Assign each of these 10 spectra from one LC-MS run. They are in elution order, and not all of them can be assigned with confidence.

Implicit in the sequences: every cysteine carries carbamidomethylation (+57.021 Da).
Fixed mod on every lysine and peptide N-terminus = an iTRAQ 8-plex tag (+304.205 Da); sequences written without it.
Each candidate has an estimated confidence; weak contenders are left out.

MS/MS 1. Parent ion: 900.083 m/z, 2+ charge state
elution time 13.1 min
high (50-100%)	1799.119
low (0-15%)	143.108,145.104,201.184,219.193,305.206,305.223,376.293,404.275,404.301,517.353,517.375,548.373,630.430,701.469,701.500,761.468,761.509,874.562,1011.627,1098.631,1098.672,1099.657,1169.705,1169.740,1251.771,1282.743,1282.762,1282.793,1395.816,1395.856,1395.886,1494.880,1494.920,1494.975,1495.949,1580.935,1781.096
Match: VILASHLGRPK
Reliability: 90%
Formula: C68[13C]14H143N23[15N]2O19
Share of listed intensity explained: 15%
Measured neutral mass: 1798.151 Da
Peak labels: a1 (376.293), b1 (404.275), b2 (517.375), y2 (548.373), y5 (874.562), y6 (1011.627), y7 (1098.672), y8 (1169.705), b9 (1251.771), y9 (1282.793), y10 (1395.886)

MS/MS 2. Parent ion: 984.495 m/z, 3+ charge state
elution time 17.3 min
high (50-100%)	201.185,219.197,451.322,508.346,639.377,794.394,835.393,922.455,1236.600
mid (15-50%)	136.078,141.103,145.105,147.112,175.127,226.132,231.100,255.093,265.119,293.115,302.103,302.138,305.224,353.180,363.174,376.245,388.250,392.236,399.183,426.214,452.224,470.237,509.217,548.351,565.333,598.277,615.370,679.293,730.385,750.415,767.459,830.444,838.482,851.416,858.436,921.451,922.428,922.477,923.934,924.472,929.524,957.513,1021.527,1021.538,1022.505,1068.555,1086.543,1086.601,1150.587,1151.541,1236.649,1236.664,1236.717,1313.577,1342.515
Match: M[Oxidation]LNDGAVEYEDGTPATEAQMGK
Reliability: 99%
Formula: C110[13C]14H199N31[15N]2O45S2
Share of listed intensity explained: 32%
Measured neutral mass: 2950.463 Da
Peak labels: imm(Y) (136.078), internal-PATE (399.183), y1 (451.322), y2 (508.346), b2 (565.333), internal-PATEAQ (598.277), b3-CH4SO (615.370), y3 (639.377), y4-NH3 (750.415), b4 (794.394), y5 (838.482), b5 (851.416), b6 (922.455), b7 (1021.527), y7 (1068.555), b8 (1150.587), y9 (1236.649)

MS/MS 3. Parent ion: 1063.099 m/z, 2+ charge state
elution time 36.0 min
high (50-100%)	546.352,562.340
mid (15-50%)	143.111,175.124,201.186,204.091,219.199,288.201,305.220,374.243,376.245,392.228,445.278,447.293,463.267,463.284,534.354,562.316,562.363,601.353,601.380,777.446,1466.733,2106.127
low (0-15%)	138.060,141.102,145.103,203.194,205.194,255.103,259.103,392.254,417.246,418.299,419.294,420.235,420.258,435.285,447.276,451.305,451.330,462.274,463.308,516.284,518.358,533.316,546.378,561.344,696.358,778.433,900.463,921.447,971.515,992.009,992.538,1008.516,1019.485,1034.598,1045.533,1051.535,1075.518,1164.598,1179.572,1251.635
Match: SAVPSGASTGIYEALELR
Reliability: 90%
Formula: C86[13C]7H153N24[15N]O31
Share of listed intensity explained: 27%
Measured neutral mass: 2124.183 Da
Peak labels: y2 (288.201), y3 (417.246), a2 (435.285), b2-H2O (445.278), b2 (463.284), a3 (534.354), b3 (562.340), y5 (601.353), y10 (1164.598), y11 (1251.635), y14 (1466.733)

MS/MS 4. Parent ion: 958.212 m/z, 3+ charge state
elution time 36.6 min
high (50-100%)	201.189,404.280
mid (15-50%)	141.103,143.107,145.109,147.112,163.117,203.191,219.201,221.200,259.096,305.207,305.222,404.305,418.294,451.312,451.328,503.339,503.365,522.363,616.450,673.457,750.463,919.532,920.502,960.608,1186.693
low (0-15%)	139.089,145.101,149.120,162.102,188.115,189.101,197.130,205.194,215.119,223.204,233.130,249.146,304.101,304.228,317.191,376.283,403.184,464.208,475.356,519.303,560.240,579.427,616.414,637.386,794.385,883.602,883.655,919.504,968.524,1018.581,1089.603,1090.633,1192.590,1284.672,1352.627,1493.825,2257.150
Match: VVIGMDVAASEFYTSDKK
Reliability: 90%
Formula: C108[13C]21H210N29[15N]3O38S
Share of listed intensity explained: 27%
Measured neutral mass: 2871.614 Da
Peak labels: a1 (376.283), b1 (404.280), y1 (451.312), a2 (475.356), b2 (503.339), b4 (673.457), y2 (883.602), y11-NH3²⁺ (919.504), b6 (919.532), y12-H2O²⁺ (968.524), b7 (1018.581), b8 (1089.603), y15 (2257.150)

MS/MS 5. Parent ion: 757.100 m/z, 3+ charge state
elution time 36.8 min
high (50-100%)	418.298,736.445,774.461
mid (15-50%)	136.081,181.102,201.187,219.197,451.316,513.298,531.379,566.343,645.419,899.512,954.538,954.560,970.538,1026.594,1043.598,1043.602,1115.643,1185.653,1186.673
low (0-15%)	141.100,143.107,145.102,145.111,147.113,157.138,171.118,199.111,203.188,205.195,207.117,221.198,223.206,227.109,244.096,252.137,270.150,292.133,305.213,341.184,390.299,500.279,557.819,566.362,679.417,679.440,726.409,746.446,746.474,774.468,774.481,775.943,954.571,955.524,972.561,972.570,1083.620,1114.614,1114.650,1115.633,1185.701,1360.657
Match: none found
Measured neutral mass: 2268.278 Da

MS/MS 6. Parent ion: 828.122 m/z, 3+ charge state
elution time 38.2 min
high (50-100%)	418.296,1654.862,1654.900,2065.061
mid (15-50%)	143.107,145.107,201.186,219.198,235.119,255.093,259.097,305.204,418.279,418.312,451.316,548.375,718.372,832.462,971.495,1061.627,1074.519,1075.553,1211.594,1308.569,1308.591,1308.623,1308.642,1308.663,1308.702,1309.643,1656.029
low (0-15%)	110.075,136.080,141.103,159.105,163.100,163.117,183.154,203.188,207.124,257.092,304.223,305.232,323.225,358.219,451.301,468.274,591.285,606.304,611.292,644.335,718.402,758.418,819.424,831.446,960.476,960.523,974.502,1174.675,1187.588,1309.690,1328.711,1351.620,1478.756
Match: IPLFSAAGLPHNEIAAQICR
Reliability: 90%
Formula: C104[13C]7H180N31[15N]O30S
Share of listed intensity explained: 28%
Measured neutral mass: 2481.344 Da
Peak labels: b1 (418.296), internal-PHNEI (591.285), y10²⁺ (606.304), y6 (718.372), y7 (831.446), y8 (960.476), b8 (1061.627), y9 (1074.519), y10 (1211.594), y11 (1308.642), y11 iso1 (1309.643), y13 (1478.756), y19 (2065.061)

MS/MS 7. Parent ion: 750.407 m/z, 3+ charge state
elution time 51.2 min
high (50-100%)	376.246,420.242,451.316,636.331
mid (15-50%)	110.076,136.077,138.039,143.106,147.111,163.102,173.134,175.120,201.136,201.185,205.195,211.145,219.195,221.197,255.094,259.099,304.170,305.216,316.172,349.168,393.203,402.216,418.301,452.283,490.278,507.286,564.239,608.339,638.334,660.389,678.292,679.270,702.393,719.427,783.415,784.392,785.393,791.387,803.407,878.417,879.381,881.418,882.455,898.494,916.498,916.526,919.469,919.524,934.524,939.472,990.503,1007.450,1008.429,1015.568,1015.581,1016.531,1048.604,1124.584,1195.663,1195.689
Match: DPNATIVMLATGTGIAPFR
Reliability: 90%
Formula: C93[13C]7H165N26[15N]O29S
Share of listed intensity explained: 18%
From protein: Ferredoxin--NADP reductase, chloroplastic (Ahy_A01g003976, A0A445EUV7)
Residues: 209-227
Measured neutral mass: 2248.199 Da
Peak labels: y1 (175.120), y3-NH3 (402.216), b1 (420.242), y4 (490.278), y6 (660.389), b5 (803.407), b6-H2O (898.494), b6 (916.498), b7 (1015.568)

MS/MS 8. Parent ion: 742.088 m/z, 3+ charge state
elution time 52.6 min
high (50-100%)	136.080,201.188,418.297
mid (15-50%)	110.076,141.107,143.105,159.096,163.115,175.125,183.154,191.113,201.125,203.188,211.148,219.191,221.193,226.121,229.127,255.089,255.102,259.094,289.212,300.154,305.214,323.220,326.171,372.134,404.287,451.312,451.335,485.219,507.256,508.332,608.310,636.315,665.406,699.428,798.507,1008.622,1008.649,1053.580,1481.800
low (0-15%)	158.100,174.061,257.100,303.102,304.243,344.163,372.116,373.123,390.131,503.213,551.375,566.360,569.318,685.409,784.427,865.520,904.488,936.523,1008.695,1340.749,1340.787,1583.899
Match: LPPSPQEYPILGLNLLR
Reliability: 90%
Formula: C97[13C]7H170N25[15N]O27
Share of listed intensity explained: 14%
From protein: CSN8/PSMD8/EIF3K domain-containing protein (Ahy_B03g062131, A0A444ZT53)
Residues: 179-195
Measured neutral mass: 2223.242 Da
Peak labels: b1 (418.297), b4 (699.428), y7 (798.507), y9 (1008.649), b7 (1053.580)

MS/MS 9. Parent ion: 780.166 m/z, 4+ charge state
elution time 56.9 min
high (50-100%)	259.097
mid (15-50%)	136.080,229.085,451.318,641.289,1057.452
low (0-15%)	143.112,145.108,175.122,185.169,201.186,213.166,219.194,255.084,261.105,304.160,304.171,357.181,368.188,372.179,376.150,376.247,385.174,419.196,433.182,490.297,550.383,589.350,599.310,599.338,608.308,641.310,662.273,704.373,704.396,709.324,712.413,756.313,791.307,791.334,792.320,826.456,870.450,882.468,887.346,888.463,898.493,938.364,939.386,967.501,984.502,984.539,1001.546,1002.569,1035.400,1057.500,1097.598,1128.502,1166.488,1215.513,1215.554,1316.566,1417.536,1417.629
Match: ANVDPSLVQEVFFGNVLSANLGQAPAR
Reliability: 90%
Formula: C132[13C]7H221N38[15N]O42
Share of listed intensity explained: 17%
Measured neutral mass: 3116.635 Da
Peak labels: y1 (175.122), b1 (376.247), b2 (490.297), b3 (589.350), y6 (599.338), b4 (704.396), y7 (712.413), y8 (826.456), b6-H2O (870.450), b6 (888.463), y10-NH3 (967.501), y10 (984.539), b7 (1001.546), y11 (1097.598)

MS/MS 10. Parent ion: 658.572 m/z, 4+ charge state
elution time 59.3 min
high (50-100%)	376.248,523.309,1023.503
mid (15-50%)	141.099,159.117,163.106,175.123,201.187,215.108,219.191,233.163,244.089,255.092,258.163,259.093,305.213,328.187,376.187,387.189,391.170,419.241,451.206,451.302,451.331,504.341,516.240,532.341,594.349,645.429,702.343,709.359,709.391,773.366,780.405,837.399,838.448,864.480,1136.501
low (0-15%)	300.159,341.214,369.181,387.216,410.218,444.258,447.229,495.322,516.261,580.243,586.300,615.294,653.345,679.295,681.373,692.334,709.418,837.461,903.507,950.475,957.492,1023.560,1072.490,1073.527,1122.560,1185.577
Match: AFADAGADVLFIDALASVEEM[Oxidation]R
Reliability: 99%
Formula: C109[13C]7H183N28[15N]O38S
Share of listed intensity explained: 39%
From protein: Uncharacterized protein (Ahy_A04g017068, A0A445D9V5)
Residues: 258-279
Measured neutral mass: 2630.259 Da
Peak labels: intact tag (305.213), internal-DVL (328.187), internal-FID (376.187), b1 (376.248), y3 (451.206), a2 (495.322), y4-CH4SO (516.240), b2 (523.309), y4 (580.243), b3 (594.349), y5 (679.295), y6-CH4SO (702.343), b4 (709.391), b5 (780.405), y8 (950.475), y9-CH4SO (957.492), b8 (1023.503), b9 (1122.560), y10 (1136.501)

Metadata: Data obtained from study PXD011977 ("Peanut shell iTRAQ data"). Sample: Arachis hypogaea. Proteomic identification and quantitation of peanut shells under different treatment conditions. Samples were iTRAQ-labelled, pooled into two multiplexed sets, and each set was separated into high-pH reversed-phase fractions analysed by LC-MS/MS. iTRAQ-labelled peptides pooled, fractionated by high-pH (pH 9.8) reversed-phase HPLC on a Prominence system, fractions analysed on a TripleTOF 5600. Conditions of this sample: run type: fraction series; material: shell; extract: high-pH reversed-phase peptide fraction; itraq channels: mixed treatment conditions. Peptides were produced with trypsin as the protease. Acquisition was done on TripleTOF 5600.